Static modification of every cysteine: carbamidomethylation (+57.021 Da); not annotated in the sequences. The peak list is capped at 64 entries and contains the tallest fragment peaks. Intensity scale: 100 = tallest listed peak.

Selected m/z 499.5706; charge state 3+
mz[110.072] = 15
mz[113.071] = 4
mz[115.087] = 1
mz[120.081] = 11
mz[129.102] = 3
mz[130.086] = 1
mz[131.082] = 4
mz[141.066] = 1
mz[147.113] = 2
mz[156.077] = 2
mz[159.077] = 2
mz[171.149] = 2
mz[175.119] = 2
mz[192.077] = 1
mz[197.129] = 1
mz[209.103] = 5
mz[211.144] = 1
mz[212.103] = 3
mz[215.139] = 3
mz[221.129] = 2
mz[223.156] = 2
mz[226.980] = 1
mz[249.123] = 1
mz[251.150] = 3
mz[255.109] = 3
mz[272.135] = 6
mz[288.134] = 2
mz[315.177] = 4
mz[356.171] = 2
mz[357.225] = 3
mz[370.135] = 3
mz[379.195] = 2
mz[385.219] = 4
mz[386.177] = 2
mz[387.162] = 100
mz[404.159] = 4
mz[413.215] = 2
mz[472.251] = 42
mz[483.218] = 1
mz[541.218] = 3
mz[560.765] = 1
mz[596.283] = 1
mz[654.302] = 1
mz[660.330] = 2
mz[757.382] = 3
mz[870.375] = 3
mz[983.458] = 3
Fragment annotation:
110.07,immonium H
120.08,immonium F
404.16,y3
131.08,a2
129.10,y1-H2O
870.38,y7
541.22,y4
983.46,y8
356.17,FAH internal
147.11,y1
159.08,b2
288.13,b3-H2O
130.09,y1-NH3
560.77,y9 2+
654.30,y5
141.07,b2-H2O
596.28,y10 2+
Sequence: GTFAHLSELHCD(-h2o)K
Assignment confidence: 0.75
Other candidates: none found
Measured neutral mass: 1495.690 Da

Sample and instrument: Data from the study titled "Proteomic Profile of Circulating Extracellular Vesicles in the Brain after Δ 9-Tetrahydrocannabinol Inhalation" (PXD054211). Material from Rattus norvegicus was analysed. The protease here was trypsin. Measured on Q Exactive HF-X.